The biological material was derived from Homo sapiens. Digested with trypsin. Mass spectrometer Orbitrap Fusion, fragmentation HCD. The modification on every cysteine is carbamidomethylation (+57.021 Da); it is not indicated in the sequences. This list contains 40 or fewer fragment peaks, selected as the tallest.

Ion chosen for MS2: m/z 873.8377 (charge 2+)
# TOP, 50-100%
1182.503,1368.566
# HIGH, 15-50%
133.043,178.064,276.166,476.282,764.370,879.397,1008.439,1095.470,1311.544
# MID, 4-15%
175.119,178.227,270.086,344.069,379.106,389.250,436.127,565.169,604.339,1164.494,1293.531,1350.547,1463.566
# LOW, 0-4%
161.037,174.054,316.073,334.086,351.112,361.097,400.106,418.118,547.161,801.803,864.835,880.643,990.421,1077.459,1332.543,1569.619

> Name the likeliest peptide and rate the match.
CW(diox)GESSEDCQSLTR [highly likely, 90%]

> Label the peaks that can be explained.
a1 at 133.043, y1 at 175.119, y2 at 276.166, a2 at 351.112, b2-H2O at 361.097, b2 at 379.106, y3 at 389.250, b3-H2O at 418.118, b3 at 436.127, y4 at 476.282, b4-H2O at 547.161, b4 at 565.169, y5 at 604.339, y6 at 764.370, parent-H2O²⁺ at 864.835, y7 at 879.397, y8-H2O at 990.421, y8 at 1008.439, y9-H2O at 1077.459, y9 at 1095.470, y10-H2O at 1164.494, y10 at 1182.503, y11-H2O at 1293.531, y11 at 1311.544, y12-H2O at 1350.547, y12 at 1368.566, y13-NH3 at 1569.619

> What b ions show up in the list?
b2, b3 and b4.

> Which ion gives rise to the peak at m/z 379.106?
The ion b2 gives the peak at m/z 379.106; it corresponds to the first 2 residues (CW), charge 1+.